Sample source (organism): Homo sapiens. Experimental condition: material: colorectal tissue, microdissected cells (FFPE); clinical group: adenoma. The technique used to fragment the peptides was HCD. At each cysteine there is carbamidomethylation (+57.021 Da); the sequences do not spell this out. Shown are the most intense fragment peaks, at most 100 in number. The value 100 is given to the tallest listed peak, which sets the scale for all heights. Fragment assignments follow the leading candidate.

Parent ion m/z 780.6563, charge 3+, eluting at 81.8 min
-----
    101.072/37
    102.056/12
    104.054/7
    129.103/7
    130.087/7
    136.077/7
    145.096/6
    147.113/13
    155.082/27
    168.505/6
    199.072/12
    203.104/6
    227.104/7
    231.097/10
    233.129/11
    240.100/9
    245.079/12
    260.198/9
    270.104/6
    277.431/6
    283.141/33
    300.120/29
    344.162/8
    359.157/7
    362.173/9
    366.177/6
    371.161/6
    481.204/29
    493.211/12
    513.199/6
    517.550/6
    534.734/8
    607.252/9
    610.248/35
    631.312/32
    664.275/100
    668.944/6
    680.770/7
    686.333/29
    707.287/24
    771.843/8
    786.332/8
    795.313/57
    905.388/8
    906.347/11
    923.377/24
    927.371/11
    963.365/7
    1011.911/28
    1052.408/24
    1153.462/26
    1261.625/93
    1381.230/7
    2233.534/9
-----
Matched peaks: immonium Q 101.07, a1 102.06, immonium M 104.05, y1-H2O 129.10, y1-NH3 130.09, immonium Y 136.08, y1 147.11, int PG 155.08, b2-H2O 199.07, int TE-CO 203.10, int EP 227.10, int TE 231.10, int DE 245.08, b3-H2O 300.12, int PYT-H2O 344.16, int TEQ 359.16, int PYT 362.17, int PPGN 366.18, int PPGND 481.20, y4 493.21, int PGNDE 513.20, y5 607.25, int PPGNDE 610.25, y6 664.28, y12(2+) 707.29, y7 795.31, y8-NH3 906.35, y8 923.38, b9 927.37, y18(2+) 1011.91, y9 1052.41, y10 1153.46
Peptide call: ESTPPGNDEPYTEQMGNCGEK
Chance of being right: 0.99
Molecular formula: C94H142N26O40S2 | Calculated mass: 2338.9318 Da | Precursor mass error: +6.5 ppm | Backbone bonds with an ion: 10 of 20 | Protein: Calcium-activated chloride channel regulator 1 (CLCA1, A8K7I4) | Residues: 108-128 | Protein's organism: Homo sapiens | Measured neutral mass: 2338.947 Da | Order taken from the database: E1-T3, P4-E9, P10-Y11, C18-E20